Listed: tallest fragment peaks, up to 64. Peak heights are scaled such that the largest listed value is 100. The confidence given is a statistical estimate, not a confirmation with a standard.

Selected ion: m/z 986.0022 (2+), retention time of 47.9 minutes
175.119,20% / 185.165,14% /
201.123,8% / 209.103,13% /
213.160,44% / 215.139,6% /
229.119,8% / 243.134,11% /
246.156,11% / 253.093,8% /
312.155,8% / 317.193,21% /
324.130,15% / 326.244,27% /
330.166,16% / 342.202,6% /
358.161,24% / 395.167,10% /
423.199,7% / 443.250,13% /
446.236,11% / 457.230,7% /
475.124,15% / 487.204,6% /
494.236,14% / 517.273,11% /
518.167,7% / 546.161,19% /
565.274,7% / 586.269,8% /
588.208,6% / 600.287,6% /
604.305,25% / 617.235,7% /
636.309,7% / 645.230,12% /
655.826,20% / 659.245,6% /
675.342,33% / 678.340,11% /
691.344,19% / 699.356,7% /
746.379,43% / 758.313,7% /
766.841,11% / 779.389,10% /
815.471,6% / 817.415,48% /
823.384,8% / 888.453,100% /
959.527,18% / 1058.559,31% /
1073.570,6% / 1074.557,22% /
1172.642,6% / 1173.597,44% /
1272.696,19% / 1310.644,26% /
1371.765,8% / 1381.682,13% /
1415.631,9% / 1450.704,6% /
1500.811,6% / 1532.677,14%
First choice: VLILC[Trioxidation]AHDAVAAAASAEAAR
How sure: 90%
Modified residues: trioxidation on C5
Formula: C82H139N25O29S
Calculated monoisotopic mass: 1969.9891 Da
Error: +0.4 ppm
Backbone bonds with an ion: 16 of 19
Organism: Coprothermobacter proteolyticus
Neutral mass: 1969.990 Da
Fragment assignments: 175.119 [y1]; 185.165 [a2]; 209.103 [internal AH]; 213.160 [b2]; 246.156 [y2]; 253.093 [internal HD]; 317.193 [y3]; 324.130 [internal AHD]; 326.244 [b3]; 395.167 [internal AHDA]; 423.199 [internal HDAV]; 446.236 [y4]; 475.124 [internal C[Trioxidation]AHD]; 517.273 [y5]; 604.305 [y6]; 655.826 [y14(2+)]; 675.342 [y7]; 691.344 [y15(2+)]; 746.379 [y8]; 766.841 [y16(2+)]; 817.415 [y9]; 823.384 [y17(2+)]; 888.453 [y10]; 1058.559 [y12]; 1310.644 [y14]; 1381.682 [y15]; 1532.677 [y16]

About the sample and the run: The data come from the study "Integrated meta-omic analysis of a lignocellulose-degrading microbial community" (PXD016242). Proteins were subjected to digestion with trypsin. How were the spectra acquired? On Q Exactive, using HCD.